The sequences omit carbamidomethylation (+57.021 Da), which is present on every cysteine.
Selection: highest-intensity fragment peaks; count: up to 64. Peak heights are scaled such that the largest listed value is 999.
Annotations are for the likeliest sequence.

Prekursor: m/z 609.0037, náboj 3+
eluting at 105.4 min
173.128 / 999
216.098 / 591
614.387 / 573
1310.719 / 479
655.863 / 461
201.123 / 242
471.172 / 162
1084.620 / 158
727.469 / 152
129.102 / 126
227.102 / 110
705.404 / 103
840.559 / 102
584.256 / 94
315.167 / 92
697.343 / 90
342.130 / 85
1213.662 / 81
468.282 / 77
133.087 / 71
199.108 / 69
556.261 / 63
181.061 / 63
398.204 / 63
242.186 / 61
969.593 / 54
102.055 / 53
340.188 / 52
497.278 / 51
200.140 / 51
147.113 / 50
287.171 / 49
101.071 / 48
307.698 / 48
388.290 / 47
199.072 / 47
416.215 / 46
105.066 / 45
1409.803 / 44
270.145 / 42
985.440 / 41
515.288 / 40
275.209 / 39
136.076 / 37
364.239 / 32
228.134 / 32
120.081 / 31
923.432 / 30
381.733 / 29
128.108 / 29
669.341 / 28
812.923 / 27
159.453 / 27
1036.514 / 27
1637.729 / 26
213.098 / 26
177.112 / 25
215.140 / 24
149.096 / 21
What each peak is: {"y1": 147.113, "y2": 275.209, "y3": 388.290, "y5": 614.387, "y5 2+": 307.698, "y6": 727.469, "y6 2+": 364.239, "y7": 840.559, "y8": 969.593, "y9": 1084.620, "y10": 1213.662, "y11": 1310.719, "y11 2+": 655.863, "y12": 1409.803, "y12 2+": 705.404, "b2": 201.123, "b4": 416.215, "b5": 515.288, "b9": 985.440, "y1-H2O": 129.102, "b3-H2O": 270.145, "b4-H2O": 398.204, "b5-H2O": 497.278, "a2": 173.128, "PE-CO internal": 199.108, "QV-CO internal": 200.140, "SQ internal": 216.098, "PE internal": 227.102, "QV internal": 228.134, "LK internal": 242.186, "SQV internal": 315.167, "LPE internal": 340.188, "PED internal": 342.130, "PELK internal": 468.282, "PEDE internal": 471.172, "PEDEI internal": 584.256, "PEDEIL internal": 697.343, "imm. Q": 101.071, "imm. E": 102.055}
Best candidate: SLSQVPEDEILPELKK
Probability: 99%
Other candidates: none close
Theoretical neutral mass: 1823.9880 Da | Mass error: +0.7 ppm | Explained intensity: 89% | Bonds covered: 12 of 15 | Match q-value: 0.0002 | Organism: Saccharomyces cerevisiae

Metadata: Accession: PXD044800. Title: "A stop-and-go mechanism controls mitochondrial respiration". Biological source: Saccharomyces cerevisiae. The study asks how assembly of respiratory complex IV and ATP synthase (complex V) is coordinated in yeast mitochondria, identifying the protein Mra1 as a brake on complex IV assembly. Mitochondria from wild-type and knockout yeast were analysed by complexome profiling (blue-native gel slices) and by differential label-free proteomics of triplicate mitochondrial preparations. Sample conditions: material: mitochondria. Enzyme used for proteolysis: trypsin. MS instrument: Orbitrap Exploris 480.